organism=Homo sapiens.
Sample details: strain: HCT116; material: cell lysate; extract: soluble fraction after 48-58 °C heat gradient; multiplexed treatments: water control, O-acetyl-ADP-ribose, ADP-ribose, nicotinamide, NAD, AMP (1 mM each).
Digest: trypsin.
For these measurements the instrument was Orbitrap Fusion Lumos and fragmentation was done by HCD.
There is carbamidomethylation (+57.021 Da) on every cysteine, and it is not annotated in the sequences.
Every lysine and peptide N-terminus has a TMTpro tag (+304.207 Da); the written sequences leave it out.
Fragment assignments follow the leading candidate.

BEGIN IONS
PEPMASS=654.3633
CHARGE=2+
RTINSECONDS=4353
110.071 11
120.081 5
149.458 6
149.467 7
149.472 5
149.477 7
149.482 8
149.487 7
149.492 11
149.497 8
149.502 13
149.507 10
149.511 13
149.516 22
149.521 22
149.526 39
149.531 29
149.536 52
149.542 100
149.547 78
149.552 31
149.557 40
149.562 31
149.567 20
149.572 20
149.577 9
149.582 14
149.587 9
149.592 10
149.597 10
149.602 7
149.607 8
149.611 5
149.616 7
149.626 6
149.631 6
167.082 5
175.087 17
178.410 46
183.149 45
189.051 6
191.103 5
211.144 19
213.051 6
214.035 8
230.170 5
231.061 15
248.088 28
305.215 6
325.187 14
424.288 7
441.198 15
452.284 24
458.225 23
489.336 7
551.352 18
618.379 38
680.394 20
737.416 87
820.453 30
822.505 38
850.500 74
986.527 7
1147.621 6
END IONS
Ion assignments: {"b4": 737.416, "b5": 850.500, "a5": 822.505, "y2": 248.088, "b1": 452.284, "y4": 458.225, "b3": 680.394, "b2": 551.352, "y4-NH3": 441.198, "y2-NH3": 231.061, "internal-PIN": 325.187, "a1": 424.288, "tag ion": 305.215, "immonium F": 120.081}
Sequence: FVEGLPIND
Posterior probability: 99%
Mods: only the fixed ones
Formula: C54[13C]7H95N11[15N]2O18
Theoretical neutral mass: 1306.7094 Da
Precursor error: +2.1 ppm
Backbone bonds with an ion: 6 of 8
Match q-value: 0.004
Protein: Malate dehydrogenase, cytoplasmic (MDH1, P40925)
Residues: 299-307
Protein's organism: Homo sapiens
Measured neutral mass: 1306.712 Da
Specificity: one end was not made by the enzyme
Order not shown by the fragments: P6-I7, N8-D9